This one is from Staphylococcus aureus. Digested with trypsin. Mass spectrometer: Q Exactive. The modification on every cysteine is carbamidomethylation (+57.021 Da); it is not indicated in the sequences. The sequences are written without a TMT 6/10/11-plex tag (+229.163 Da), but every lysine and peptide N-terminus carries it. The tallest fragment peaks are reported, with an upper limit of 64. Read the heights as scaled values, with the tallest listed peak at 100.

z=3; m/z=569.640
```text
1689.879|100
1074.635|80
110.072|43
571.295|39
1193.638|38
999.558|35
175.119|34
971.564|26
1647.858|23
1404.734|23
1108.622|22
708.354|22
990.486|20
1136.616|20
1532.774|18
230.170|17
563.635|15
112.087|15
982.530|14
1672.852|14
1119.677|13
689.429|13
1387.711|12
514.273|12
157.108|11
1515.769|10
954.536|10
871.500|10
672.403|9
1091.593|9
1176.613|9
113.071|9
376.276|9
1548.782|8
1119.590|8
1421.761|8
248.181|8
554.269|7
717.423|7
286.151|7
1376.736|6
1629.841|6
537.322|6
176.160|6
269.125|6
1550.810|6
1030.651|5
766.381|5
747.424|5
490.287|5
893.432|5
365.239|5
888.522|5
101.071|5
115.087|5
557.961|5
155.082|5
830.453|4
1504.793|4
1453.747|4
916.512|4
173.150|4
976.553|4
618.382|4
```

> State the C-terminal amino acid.
Arginine (R)

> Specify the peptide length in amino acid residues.
A total of 13 residues.

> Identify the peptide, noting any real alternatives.
RPYAPGQHGPNQR, 99%

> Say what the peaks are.
ion	m/z
y1+	175.12
y4+	514.27
y5+	571.30
y5++	286.15
y6+	708.35
y8+	893.43
y9+	990.49
b4+	717.42
b6+	871.50
b7+	999.56
b8+	1136.62
b9+	1193.64
b11+	1404.73
y1-H2O+	157.11
y5-NH3+	554.27
b7-NH3+	982.53
b8-NH3+	1119.59
b9-NH3+	1176.61
b11-NH3+	1387.71
b12-NH3+	1515.77
a4+	689.43
a7+	971.56
a8+	1108.62
a11+	1376.74
precursor-H2O+++	563.64
internal-PG	155.08
internal-GPN	269.13
imm. Q	101.07
imm. H	110.07
imm. R-NH3	112.09
whole tag	230.17